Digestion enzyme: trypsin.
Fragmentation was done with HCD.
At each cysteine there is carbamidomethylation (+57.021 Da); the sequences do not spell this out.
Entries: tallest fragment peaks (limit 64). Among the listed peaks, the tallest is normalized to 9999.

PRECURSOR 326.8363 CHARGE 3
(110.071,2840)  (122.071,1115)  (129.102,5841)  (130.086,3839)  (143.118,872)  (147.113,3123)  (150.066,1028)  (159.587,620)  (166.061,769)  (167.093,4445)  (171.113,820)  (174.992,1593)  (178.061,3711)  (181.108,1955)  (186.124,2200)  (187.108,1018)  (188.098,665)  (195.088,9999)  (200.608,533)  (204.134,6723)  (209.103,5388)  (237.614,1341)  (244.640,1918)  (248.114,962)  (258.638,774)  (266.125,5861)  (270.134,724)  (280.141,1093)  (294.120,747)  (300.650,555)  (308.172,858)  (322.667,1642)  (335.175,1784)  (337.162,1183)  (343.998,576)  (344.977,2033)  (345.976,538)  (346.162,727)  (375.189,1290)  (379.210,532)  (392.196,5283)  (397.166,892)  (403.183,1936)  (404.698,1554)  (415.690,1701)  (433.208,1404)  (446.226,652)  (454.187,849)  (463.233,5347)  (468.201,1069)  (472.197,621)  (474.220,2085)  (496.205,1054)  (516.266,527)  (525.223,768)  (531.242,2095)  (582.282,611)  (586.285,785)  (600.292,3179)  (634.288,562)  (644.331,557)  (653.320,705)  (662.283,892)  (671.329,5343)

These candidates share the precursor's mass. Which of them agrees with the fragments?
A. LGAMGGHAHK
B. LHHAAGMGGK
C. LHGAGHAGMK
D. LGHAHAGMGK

D fits best. Matched b and y fragment ions: 4 for A, 4 for B, 10 for C and 17 for D.

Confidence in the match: 0.99
Peak labels:
ion	m/z
imm H	110.071
y1-H2O+	129.102
y1-NH3+	130.086
a2+	143.118
y1+	147.113
b2+	171.113
y2-H2O+	186.124
y2-NH3+	187.108
y2+	204.134
b5++	258.638
int GHA	266.125
y8+++	270.134
int AHA	280.141
y6++	300.650
b3+	308.172
b7++	322.667
y3+	335.175
int AHAG	337.162
int HAH	346.162
b4+	379.210
y4+	392.196
int HAGM	397.166
int GHAH	403.183
y8++	404.698
y9++	433.208
y5+	463.233
b5+	516.266
y6+	600.292
b7+	644.331
y7+	671.329